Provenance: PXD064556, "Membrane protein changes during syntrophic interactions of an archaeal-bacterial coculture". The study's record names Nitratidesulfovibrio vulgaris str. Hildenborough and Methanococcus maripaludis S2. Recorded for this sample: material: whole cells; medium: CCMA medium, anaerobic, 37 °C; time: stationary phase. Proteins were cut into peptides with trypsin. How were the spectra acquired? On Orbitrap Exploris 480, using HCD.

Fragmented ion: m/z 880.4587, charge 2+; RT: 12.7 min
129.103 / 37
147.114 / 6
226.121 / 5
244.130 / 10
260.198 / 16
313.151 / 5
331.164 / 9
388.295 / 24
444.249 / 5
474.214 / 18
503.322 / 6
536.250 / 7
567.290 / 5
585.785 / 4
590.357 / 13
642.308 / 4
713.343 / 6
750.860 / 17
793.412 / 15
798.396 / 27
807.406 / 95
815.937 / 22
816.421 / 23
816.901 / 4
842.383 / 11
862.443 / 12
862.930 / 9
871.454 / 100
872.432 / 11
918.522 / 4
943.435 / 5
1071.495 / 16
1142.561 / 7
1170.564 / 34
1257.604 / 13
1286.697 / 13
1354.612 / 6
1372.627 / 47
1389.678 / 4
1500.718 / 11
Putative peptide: EMGRPAAETQVSDKIK
Probability: 99%
Other contenders: none
Formula: C73H126N22O26S
Precursor mass error: +5.3 ppm
Matched intensity: 87%
Bonds covered: 12 of 15
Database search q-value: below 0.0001
Protein match: Small ribosomal subunit protein eS8 (rps8e, P61300)
Protein positions: 27-42
Taxon: Methanococcus maripaludis
Precursor neutral mass: 1758.903 Da
Ion assignments: y1-H2O = 129.103; y1 = 147.114; int(DK) = 244.130; y2 = 260.198; int(SDK-H2O) = 313.151; int(SDK) = 331.164; y3 = 388.295; int(SDKI) = 444.249; b4 = 474.214; y4 = 503.322; b10^2 = 536.250; b11^2 = 585.785; y5 = 590.357; b6 = 642.308; b7 = 713.343; b14^2 = 750.860; b15-H2O^2 = 798.396; b15^2 = 807.406; y15^2 = 815.937; b8 = 842.383; parent-H2O^2 = 871.454; y8 = 918.522; b9 = 943.435; b10 = 1071.495; a11 = 1142.561; b11 = 1170.564; b12 = 1257.604; y12 = 1286.697; b13-H2O = 1354.612; b13 = 1372.627; b14 = 1500.718